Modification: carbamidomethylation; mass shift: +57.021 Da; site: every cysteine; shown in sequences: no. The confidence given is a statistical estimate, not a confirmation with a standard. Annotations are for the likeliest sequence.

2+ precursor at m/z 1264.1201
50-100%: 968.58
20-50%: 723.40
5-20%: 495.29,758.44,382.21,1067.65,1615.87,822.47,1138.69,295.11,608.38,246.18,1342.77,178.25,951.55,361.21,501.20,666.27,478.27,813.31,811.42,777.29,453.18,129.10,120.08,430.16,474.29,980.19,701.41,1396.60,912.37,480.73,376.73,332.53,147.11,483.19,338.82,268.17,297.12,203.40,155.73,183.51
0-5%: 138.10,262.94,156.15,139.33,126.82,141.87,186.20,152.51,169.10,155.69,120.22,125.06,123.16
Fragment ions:
| m/z | ion |
|---|---|
| 120.08 | imm. F |
| 129.10 | y1-H2O |
| 147.11 | y1 |
| 246.18 | y2 |
| 268.17 | int. AVP |
| 295.11 | int. FM(ox) |
| 361.21 | y3 |
| 382.21 | int. PLGN |
| 430.16 | b5-H2O |
| 453.18 | int. SAFM(ox) |
| 474.29 | y4 |
| 495.29 | int. PLGNL |
| 501.20 | b6-H2O |
| 608.38 | int. PLGNLI |
| 666.27 | b7 |
| 701.41 | y6 |
| 758.44 | y7 |
| 813.31 | b8 |
| 912.37 | b9 |
| 951.55 | y9-NH3 |
| 968.58 | y9 |
| 1067.65 | y10 |
| 1138.69 | y11 |
| 1342.77 | y13 |
| 1396.60 | b15-CH4SO |
| 1615.87 | y16 |
Possible identities: {"SSDASAFM(ox)VGTDGFAVPLGNLIDVK": "near certain, 99%"}
Mods: oxidation on M8
Theoretical neutral mass: 2526.2312 Da
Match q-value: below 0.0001
Protein match: Valine--tRNA ligase (valS, A0A2A6EC74)
Residues: 808-832
Taxon: Prevotella intermedia
Neutral mass: 2526.226 Da

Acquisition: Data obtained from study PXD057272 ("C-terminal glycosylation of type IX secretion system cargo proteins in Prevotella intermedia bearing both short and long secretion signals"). The origin of the sample is Prevotella intermedia ATCC 25611 = DSM 20706. Recorded for this sample: strain: ATCC 25611; medium: brain-heart infusion and tryptic soy broth with hemin, vitamin K and cysteine; time: 24 h growth. The protease here was trypsin. Run on Orbitrap Fusion Lumos.